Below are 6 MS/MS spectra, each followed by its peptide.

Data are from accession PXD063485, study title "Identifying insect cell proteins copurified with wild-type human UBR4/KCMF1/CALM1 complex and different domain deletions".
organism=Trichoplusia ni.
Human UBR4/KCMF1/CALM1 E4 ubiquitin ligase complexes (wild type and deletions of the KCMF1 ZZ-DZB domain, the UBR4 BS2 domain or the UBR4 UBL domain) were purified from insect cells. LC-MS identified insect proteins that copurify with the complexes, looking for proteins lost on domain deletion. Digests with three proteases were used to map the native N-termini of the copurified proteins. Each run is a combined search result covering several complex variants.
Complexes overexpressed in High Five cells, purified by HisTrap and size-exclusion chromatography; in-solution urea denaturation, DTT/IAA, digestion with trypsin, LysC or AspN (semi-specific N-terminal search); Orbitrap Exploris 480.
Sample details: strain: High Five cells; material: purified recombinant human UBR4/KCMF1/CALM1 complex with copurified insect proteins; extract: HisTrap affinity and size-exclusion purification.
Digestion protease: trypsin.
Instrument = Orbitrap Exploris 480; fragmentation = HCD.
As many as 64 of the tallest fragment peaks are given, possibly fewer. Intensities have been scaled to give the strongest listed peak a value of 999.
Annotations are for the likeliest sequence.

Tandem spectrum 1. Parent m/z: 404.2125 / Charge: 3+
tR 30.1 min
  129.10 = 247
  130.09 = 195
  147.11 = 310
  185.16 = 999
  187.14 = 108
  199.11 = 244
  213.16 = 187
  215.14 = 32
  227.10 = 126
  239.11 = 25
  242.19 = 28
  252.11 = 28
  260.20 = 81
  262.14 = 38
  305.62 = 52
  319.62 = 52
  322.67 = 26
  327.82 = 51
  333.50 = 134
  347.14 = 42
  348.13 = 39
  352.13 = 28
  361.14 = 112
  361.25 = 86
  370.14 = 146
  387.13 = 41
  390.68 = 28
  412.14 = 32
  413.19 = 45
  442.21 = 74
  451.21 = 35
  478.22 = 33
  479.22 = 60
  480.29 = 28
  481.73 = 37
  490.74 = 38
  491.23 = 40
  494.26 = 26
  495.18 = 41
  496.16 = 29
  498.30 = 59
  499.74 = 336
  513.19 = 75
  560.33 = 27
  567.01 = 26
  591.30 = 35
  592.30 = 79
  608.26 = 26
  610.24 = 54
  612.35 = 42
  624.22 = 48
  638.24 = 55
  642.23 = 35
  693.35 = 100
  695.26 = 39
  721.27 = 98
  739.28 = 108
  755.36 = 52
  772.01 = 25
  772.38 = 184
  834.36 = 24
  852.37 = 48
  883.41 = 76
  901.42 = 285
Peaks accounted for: 147.11 [y1] | 260.20 [y2] | 361.25 [y3] | 498.30 [y4] | 612.35 [y5] | 772.38 [y6] | 901.42 [y7] | 451.21 [y7^2+] | 499.74 [y8^2+] | 333.50 [y8^3+] | 213.16 [b2] | 129.10 [y1-H2O] | 130.09 [y1-NH3] | 242.19 [y2-H2O] | 480.29 [y4-H2O] | 883.41 [y7-H2O] | 442.21 [y7-H2O^2+] | 490.74 [y8-H2O^2+] | 491.23 [y8-NH3^2+] | 185.16 [a2] | 187.14 [int TI-CO] | 199.11 [int PE-CO] | 215.14 [int TI] | 227.10 [int PE] | 239.11 [int HT] | 252.11 [int NH] | 387.13 [int PEC[Carbamidomethyl]] | 412.14 [int C[Carbamidomethyl]NH] | 513.19 [int C[Carbamidomethyl]NHT] | 638.24 [int PEC[Carbamidomethyl]NH] | 739.28 [int PEC[Carbamidomethyl]NHT]
Top candidate: VIPEC[Carbamidomethyl]NHTIK, probability 0.99
Calculated mass: 1209.6176 Da
Intensity explained: 73%
Protein: NFX1-type zinc finger-containing protein 1-like (LOC113498514, A0A7E5W1E6)
Observed mass: 1209.616 Da

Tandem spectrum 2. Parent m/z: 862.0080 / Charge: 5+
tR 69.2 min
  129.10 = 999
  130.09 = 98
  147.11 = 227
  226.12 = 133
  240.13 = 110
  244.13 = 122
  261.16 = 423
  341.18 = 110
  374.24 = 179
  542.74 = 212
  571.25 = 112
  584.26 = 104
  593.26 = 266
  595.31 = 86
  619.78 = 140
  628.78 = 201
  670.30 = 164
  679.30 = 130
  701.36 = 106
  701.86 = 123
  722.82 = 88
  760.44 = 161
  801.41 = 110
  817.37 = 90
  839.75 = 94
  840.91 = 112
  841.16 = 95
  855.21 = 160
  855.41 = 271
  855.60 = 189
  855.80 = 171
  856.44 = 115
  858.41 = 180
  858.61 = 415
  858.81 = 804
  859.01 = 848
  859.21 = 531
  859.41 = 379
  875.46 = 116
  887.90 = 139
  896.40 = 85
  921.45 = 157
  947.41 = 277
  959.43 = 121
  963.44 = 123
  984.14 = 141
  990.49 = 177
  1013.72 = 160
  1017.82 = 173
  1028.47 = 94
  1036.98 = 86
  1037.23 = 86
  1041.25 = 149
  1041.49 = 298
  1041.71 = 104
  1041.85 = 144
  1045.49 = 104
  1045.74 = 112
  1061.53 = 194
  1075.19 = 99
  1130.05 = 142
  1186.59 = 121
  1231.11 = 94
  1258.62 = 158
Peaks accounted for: 147.11 [y1] | 261.16 [y2] | 374.24 [y3] | 760.44 [y6] | 875.46 [y7] | 990.49 [y8] | 1061.53 [y9] | 595.31 [y10^2+] | 701.36 [y12^2+] | 801.41 [y14^2+] | 1130.05 [y20^2+] | 1186.59 [y21^2+] | 1258.62 [y23^2+] | 947.41 [b8] | 542.74 [b9^2+] | 593.26 [b10^2+] | 628.78 [b11^2+] | 679.30 [b12^2+] | 722.82 [b13^2+] | 129.10 [y1-H2O] | 130.09 [y1-NH3] | 244.13 [y2-NH3] | 240.13 [b2-NH3] | 584.26 [b10-H2O^2+] | 619.78 [b11-H2O^2+] | 670.30 [b12-H2O^2+] | 858.41 [prec-H2O^5+] | 858.61 [prec-NH3^5+] | 341.18 [int PDK] | 701.86 [y12^2+ isotope] | 858.81 [prec-NH3^5+ isotope] | 859.01 [prec-NH3^5+ 2nd isotope] | 859.21 [prec-NH3^5+ 3rd isotope]
Top candidate: KQDDDITMHTATSTSSAGSLNGNTRDLSPDKADDWTVINK, probability 0.90
Calculated mass: 4305.0092 Da
Intensity explained: 65%
Protein: Sequestosome-1-like isoform X1 (LOC113496361, A0A7E5VT66)
Observed mass: 4305.004 Da

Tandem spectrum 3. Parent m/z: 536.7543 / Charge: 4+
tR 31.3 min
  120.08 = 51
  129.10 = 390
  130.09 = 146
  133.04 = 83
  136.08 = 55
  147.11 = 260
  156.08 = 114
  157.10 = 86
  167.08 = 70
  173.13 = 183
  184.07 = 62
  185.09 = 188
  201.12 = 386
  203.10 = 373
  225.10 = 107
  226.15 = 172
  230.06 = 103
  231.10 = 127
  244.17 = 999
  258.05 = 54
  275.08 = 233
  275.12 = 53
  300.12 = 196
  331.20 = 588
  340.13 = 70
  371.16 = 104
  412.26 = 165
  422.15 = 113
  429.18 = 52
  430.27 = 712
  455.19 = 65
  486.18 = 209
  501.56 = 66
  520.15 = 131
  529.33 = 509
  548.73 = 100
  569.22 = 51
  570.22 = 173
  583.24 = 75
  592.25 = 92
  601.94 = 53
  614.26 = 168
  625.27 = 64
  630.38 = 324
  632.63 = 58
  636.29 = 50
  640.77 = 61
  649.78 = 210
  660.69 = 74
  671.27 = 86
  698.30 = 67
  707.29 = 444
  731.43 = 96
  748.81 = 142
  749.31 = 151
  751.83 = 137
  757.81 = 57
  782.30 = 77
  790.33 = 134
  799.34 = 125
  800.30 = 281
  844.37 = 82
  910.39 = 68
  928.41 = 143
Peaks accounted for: 147.11 [y1] | 244.17 [y2] | 331.20 [y3] | 430.27 [y4] | 529.33 [y5] | 630.38 [y6] | 731.43 [y7] | 231.10 [b2] | 455.19 [b4] | 570.22 [b5] | 671.27 [b6] | 800.30 [b7] | 928.41 [b8] | 614.26 [b11^2+] | 649.78 [b12^2+] | 707.29 [b13^2+] | 757.81 [b14^2+] | 129.10 [y1-H2O] | 130.09 [y1-NH3] | 226.15 [y2-H2O] | 157.10 [y3-H2O^2+] | 412.26 [y4-H2O] | 300.12 [b3-H2O] | 782.30 [b7-H2O] | 910.39 [b8-H2O] | 640.77 [b12-H2O^2+] | 748.81 [b14-H2O^2+] | 749.31 [b14-NH3^2+] | 799.34 [b15-H2O^2+] | 203.10 [a2] | 167.08 [int PS-H2O] | 173.13 [int TV-CO] | 185.09 [int PS] | 201.12 [int TV] | 225.10 [int SH] | 340.13 [int SHD] | 371.16 [int PSDA] | 486.18 [int PSDAD]
Top candidate: TESHDTEKPSDADTTVVSPK, probability 0.99
Calculated mass: 2142.9917 Da
Intensity explained: 80%
Protein: Venom dipeptidyl peptidase 4 (LOC113501552, A0A7E5WD01)
Observed mass: 2142.988 Da

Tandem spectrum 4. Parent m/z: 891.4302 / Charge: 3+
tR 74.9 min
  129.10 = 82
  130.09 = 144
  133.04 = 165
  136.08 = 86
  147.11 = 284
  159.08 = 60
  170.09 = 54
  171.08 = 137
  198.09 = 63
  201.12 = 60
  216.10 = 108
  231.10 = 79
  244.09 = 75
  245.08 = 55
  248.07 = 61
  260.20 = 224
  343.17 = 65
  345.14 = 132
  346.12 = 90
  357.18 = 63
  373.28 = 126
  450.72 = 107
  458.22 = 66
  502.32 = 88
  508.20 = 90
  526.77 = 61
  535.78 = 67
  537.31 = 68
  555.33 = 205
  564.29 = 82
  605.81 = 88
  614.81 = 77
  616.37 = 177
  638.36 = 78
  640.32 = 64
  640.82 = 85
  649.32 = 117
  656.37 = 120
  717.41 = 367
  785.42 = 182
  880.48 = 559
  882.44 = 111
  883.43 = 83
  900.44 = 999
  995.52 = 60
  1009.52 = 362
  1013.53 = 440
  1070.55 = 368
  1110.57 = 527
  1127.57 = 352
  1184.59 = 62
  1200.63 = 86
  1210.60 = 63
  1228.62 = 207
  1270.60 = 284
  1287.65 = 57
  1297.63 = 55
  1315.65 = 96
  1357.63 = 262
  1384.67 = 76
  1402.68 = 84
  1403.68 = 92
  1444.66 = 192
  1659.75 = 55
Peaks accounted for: 147.11 [y1] | 260.20 [y2] | 373.28 [y3] | 502.32 [y4] | 616.37 [y5] | 717.41 [y6] | 880.48 [y7] | 1009.52 [y8] | 1110.57 [y9] | 1270.60 [y10] | 1357.63 [y11] | 1444.66 [y12] | 1659.75 [y15] | 343.17 [b3] | 555.33 [b5] | 656.37 [b6] | 785.42 [b7] | 900.44 [b8] | 450.72 [b8^2+] | 1013.53 [b9] | 1070.55 [b10] | 535.78 [b10^2+] | 1127.57 [b11] | 564.29 [b11^2+] | 1228.62 [b12] | 614.81 [b12^2+] | 1315.65 [b13] | 1402.68 [b14] | 129.10 [y1-H2O] | 130.09 [y1-NH3] | 537.31 [b5-H2O] | 638.36 [b6-H2O] | 882.44 [b8-H2O] | 995.52 [b9-H2O] | 526.77 [b10-H2O^2+] | 1210.60 [b12-H2O] | 605.81 [b12-H2O^2+] | 1297.63 [b13-H2O] | 649.32 [b13-H2O^2+] | 1384.67 [b14-H2O] | 159.08 [a2] | 1200.63 [a12] | 1287.65 [a13] | 198.09 [int TN-H2O] | 216.10 [int TN] | 231.10 [int TE] | 244.09 [int NE] | 245.08 [int ED] | 248.07 [int SC[Carbamidomethyl]] | 345.14 [int TNE] | 346.12 [int TED] | 357.18 [int NEI] | 458.22 [int TNEI] | 508.20 [int EYTN] | 133.04 [imm. C(cam)] | 136.08 [imm. Y] | 1403.68 [b14 isotope]
Top candidate: EGRVLTEDLGGTSSC[Carbamidomethyl]TEYTNEIIK, probability 0.99
Calculated mass: 2671.2647 Da
Intensity explained: 95%
Protein: Isocitrate dehydrogenase [NAD] subunit, mitochondrial (LOC113493780, A0A7E5VH01)
Observed mass: 2671.269 Da

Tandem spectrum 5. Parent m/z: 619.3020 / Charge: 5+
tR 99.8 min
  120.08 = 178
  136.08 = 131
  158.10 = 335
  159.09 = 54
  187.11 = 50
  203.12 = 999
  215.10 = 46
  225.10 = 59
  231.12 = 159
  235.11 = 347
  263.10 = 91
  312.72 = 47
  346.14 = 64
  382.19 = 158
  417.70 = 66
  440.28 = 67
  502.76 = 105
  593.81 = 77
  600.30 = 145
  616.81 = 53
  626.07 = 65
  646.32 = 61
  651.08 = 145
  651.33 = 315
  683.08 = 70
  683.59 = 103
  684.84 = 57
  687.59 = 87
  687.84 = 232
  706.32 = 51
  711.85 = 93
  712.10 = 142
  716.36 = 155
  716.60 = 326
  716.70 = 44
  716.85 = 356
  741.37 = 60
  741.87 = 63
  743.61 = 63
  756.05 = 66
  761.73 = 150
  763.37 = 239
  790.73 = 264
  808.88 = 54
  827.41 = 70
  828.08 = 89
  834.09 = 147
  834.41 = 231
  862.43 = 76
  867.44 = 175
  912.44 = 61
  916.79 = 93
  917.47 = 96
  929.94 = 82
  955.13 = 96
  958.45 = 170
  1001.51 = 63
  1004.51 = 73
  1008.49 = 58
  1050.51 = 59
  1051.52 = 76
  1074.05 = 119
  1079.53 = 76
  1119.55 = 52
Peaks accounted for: 440.28 [y3] | 600.30 [y4] | 763.37 [y5] | 382.19 [y5^2+] | 834.41 [y6] | 417.70 [y6^2+] | 1004.51 [y8] | 502.76 [y8^2+] | 1119.55 [y9] | 616.81 [y10^2+] | 761.73 [y19^3+] | 790.73 [y20^3+] | 867.44 [y22^3+] | 231.12 [b2] | 346.14 [b3] | 203.12 [a2] | 120.08 [imm. F] | 136.08 [imm. Y]
Top candidate: MVDFTESHNASIMRQLLDGLAYC[Carbamidomethyl]HRK, probability 0.90
Calculated mass: 3091.4790 Da
Intensity explained: 39%
Protein: Cyclin-dependent kinase 12 (LOC113492083, A0A7E5VA88)
Observed mass: 3091.474 Da

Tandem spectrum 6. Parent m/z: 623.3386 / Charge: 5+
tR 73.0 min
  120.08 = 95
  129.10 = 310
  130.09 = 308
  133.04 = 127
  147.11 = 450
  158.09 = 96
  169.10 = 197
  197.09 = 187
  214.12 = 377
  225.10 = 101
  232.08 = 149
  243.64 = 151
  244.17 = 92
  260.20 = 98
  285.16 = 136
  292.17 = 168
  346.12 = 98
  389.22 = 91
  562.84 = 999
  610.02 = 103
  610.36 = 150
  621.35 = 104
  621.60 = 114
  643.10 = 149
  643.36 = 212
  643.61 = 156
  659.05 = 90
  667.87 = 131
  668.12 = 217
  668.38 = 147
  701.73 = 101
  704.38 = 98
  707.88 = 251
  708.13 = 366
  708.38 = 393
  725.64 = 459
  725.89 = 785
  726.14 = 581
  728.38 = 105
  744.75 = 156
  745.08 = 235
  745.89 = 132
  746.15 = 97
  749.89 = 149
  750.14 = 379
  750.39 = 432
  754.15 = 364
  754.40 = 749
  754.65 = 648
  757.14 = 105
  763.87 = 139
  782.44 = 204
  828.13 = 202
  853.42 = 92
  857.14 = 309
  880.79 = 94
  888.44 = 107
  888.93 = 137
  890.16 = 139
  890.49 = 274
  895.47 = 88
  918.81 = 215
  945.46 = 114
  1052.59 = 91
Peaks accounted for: 147.11 [y1] | 260.20 [y2] | 562.84 [y11^2+] | 610.02 [y17^3+] | 659.05 [y18^3+] | 701.73 [y19^3+] | 744.75 [y20^3+] | 782.44 [y21^3+] | 828.13 [y22^3+] | 857.14 [y23^3+] | 890.16 [y24^3+] | 214.12 [b2] | 285.16 [b3] | 129.10 [y1-H2O] | 130.09 [y1-NH3] | 197.09 [b2-NH3] | 346.12 [int NAC[Carbamidomethyl]] | 704.38 [int PVRVHD] | 120.08 [imm. F] | 133.04 [imm. C(cam)] | 610.36 [y17^3+ isotope] | 745.08 [y20^3+ isotope] | 890.49 [y24^3+ isotope]
Top candidate: VNAC[Carbamidomethyl]VSHLEQFPVRVHDLPARPATSALK, probability 0.90
Calculated mass: 3111.6400 Da
Intensity explained: 36%
Protein: E3 ubiquitin-protein ligase (LOC113507692, A0A7E5WZW1)
Observed mass: 3111.657 Da